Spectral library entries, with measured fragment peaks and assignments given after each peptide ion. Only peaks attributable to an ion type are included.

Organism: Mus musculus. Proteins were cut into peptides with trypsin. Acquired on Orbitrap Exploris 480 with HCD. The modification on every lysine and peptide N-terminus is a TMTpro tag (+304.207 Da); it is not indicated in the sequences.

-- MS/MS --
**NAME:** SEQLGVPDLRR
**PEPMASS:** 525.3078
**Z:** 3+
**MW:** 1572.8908
Peak m/z | I [%] | Ion
----- | ----- | -----
918.528 | 11 | b(6)
908.536 | 11 | y(8)-17
907.554 | 5 | y(8)-18
819.458 | 74 | b(5)
812.479 | 13 | y(7)
802.432 | 5 | b(5)-17
795.451 | 26 | y(7)-17
794.469 | 9 | y(7)-18
762.437 | 17 | b(4)
734.440 | 6 | a(4)
656.388 | 50 | y(5)
649.352 | 100 | b(3)
639.359 | 46 | y(5)-17
638.377 | 26 | y(5)-18
631.340 | 5 | b(3)-18
621.356 | 13 | a(3)
559.335 | 5 | y(4)
542.308 | 9 | y(4)-17
527.315 | 8 | y(9)^2
521.292 | 54 | b(2)
482.276 | 17 | internal PDLR
463.285 | 6 | y(8)^2
444.307 | 39 | y(3)
427.281 | 24 | y(3)-17
392.249 | 19 | b(1)
378.232 | 5 | y(6)^2
328.698 | 53 | y(5)^2
320.184 | 9 | y(5)-17^2
305.216 | 8 | intact tag
222.657 | 74 | y(3)^2
213.088 | 6 | internal PD
175.120 | 80 | y(1)
158.093 | 6 | y(1)-17
157.109 | 5 | y(1)-18
Est. probability: 99%

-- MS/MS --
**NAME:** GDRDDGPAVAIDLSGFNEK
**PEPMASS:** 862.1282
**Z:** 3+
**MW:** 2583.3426
Peak m/z | I [%] | Ion
----- | ----- | -----
1486.756 | 29 | b(12)
1258.646 | 15 | b(10)
1213.639 | 22 | y(8)
1187.608 | 13 | b(9)
1098.626 | 17 | y(7)
1088.540 | 10 | b(8)
985.535 | 41 | y(6)
903.419 | 13 | b(6)-17
898.502 | 37 | y(5)
843.940 | 11 | b(14)^2
841.481 | 16 | y(4)
834.935 | 10 | b(14)-18^2
800.926 | 19 | b(13)^2 isotope
800.424 | 14 | b(13)^2
744.383 | 100 | b(12)^2 isotope
743.881 | 87 | b(12)^2
694.410 | 58 | y(3)
686.368 | 14 | b(11)^2
629.825 | 53 | b(10)^2
594.307 | 50 | b(9)^2
580.366 | 35 | y(2)
544.772 | 32 | b(8)^2
451.323 | 94 | y(1)
432.216 | 74 | b(5)^2
305.215 | 34 | intact tag
201.124 | 14 | internal LS
120.081 | 40 | imm F
Est. probability: 99%

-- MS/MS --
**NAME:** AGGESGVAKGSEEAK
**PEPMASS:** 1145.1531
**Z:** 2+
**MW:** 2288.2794
Peak m/z | I [%] | Ion
----- | ----- | -----
1671.968 | 43 | y(11) isotope
1670.974 | 37 | y(11)
1427.846 | 32 | y(8)
1365.811 | 34 | b(9)
1357.807 | 58 | y(7) isotope
1356.808 | 50 | y(7)
1136.646 | 35 | prec-17^2
933.502 | 52 | b(8)
924.504 | 80 | y(6)
920.502 | 25 | y(13)-17^2
867.477 | 43 | y(5)
862.465 | 71 | b(7)
780.447 | 28 | y(4)
763.397 | 39 | b(6)
714.428 | 32 | y(8)^2
651.404 | 50 | y(3)
619.341 | 82 | b(4)
591.346 | 29 | a(4)
522.360 | 74 | y(2)
451.323 | 100 | y(1)
376.254 | 98 | b(1)
348.258 | 41 | a(1)
305.216 | 96 | intact tag
Est. probability: 99%